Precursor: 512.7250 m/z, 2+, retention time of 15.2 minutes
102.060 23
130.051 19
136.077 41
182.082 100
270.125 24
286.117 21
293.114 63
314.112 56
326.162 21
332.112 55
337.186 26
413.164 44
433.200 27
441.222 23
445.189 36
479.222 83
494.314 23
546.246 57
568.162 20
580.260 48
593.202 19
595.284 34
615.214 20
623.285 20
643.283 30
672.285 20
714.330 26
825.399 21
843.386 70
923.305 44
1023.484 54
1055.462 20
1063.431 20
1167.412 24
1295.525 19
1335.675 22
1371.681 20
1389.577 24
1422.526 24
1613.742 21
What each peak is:
y1 +Y	182.082
y4 +PAE	479.222
y5 +T	580.260
b3 +DSE	332.112
b4 +L	445.189
b5 +T	546.246
b6 +P	643.283
b7 +A	714.330
b8 +E	843.386
y2-H2O	293.114
Y immonium	136.077
Interpretation: DSELTPAEY
ID confidence: almost certain
Modifications: none
Error: -4.1 ppm
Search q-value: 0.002
Protein: Mitotic spindle assembly checkpoint protein MAD1 (MAD1L1, Q9Y6D9)
Taxon: Homo sapiens
Observed mass: 1023.435 Da

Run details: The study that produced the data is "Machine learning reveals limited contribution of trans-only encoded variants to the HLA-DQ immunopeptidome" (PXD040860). Species sampled: Homo sapiens. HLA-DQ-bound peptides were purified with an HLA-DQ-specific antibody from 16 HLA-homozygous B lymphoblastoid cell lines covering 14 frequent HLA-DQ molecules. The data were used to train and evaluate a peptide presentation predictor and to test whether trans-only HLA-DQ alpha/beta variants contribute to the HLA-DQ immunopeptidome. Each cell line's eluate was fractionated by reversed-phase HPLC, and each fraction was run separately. Protease digestion: not performed. Acquired on TripleTOF 5600.